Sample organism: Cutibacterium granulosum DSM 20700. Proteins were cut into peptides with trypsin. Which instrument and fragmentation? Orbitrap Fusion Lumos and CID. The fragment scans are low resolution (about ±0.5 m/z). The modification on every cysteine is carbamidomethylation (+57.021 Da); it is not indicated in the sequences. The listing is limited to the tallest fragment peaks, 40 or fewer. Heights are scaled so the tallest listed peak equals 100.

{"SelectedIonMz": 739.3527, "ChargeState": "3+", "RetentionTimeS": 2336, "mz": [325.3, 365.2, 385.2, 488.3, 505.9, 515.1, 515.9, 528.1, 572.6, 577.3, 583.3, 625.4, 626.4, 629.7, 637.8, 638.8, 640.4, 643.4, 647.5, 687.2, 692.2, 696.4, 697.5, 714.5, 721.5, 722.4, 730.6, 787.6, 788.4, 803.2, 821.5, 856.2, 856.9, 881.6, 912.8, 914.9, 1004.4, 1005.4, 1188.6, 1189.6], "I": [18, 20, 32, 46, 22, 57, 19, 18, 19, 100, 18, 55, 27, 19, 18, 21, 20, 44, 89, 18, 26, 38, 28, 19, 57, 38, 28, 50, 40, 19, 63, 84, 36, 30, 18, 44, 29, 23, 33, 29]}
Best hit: AAYSLHAEDDDFGQAHTLVR
Confidence: high
Formula: C96H142N28O33 | Monoisotopic mass: 2215.0294 Da | Precursor error: +3.1 ppm | From protein: Catalase (H641_01728, U1GMU8) | Residues: 412-431 | Species: Cutibacterium granulosum | Neutral mass: 2215.036 Da | Stretches of unproven order: G13-Q14, T17-R20
Explained peaks:
b16+++	577.3
y15++	856.2
y9++	515.1
y5+	625.4
y14++	787.6
y4+	488.3
b6+	643.4
y6+	696.4
b11+	1188.6
y8+	881.6
b11+ M+1	1189.6
y5+ M+1	626.4
y18+++	692.2
a4+	365.2
y11++	629.7
y10++	572.6
b7+	714.5
y17+++	637.8
y12++	687.2
y16++	912.8